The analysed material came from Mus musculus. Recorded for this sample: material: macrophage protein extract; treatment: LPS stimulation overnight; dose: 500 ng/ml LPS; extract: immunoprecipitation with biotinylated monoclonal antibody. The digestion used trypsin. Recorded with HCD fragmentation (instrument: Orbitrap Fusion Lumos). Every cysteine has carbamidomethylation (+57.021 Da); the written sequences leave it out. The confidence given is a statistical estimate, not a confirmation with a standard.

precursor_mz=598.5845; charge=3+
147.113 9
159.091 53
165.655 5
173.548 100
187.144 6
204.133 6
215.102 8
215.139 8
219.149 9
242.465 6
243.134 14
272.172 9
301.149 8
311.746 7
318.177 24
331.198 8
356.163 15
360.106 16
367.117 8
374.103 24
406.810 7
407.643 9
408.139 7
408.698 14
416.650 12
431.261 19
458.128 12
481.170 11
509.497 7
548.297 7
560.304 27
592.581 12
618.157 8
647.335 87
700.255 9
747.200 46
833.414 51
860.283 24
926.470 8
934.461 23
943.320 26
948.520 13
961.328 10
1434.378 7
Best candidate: CCHCELTWSEINGK, probability 0.99
Modified residues: only the fixed ones
Formula: C73H112N22O25S3
Explained intensity: 66%
Protein: Protein mono-ADP-ribosyltransferase PARP14 (Parp14, Q2EMV9)
Residues: 349-362
Stretches of unproven order: C1-H3
Identified fragments:
y6	647.335
imm. W	159.091
y7	833.414
b5	747.200
y5	560.304
b7-H2O	943.320
b5 2+	374.103
b6	860.283
y3	318.177
y8	934.461
y4	431.261
y7-NH3 2+	408.698
internal-EL	243.134
b3	458.128
prec-H2O 3+	592.581
b7 2+	481.170
b7	961.328
y1	147.113
b4	618.157
internal-LT	215.139
y3-NH3	301.149
internal-LT-CO	187.144
y2	204.133